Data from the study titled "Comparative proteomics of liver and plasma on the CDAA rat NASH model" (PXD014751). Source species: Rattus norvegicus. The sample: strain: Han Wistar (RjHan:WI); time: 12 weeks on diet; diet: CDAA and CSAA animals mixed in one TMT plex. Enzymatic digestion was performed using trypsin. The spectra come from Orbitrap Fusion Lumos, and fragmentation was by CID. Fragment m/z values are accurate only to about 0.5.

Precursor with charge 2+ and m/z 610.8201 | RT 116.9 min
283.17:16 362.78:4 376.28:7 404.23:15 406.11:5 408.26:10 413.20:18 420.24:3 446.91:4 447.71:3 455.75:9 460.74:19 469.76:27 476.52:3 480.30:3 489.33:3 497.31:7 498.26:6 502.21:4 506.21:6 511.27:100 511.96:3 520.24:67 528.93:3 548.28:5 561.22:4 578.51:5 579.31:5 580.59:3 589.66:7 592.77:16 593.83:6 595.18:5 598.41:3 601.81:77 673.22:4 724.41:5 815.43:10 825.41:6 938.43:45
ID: (+229.16)-LHDETLTY, almost certain, 98%
Mods: a TMT 6/10/11-plex tag on the N-terminus
Molecular formula: C52[13C]4H86N11[15N]O18
Precursor mass error: -2.5 ppm
Intensity explained: 73%
Bond coverage: 5 of 7
Residues whose order the peaks leave open: L1-H2, D3-E4
Ion assignments:
283.17 y2 +TY
497.31 y4 +TL
480.30 b2 +(+229.16)-LH
724.41 b4 +DE
825.41 b5 +T
413.20 b5++
938.43 b6 +L
469.76 b6++
520.24 b7++ +T
404.23 b5-H2O++
460.74 b6-H2O++
511.27 b7-H2O++
601.81 precursor-H2O++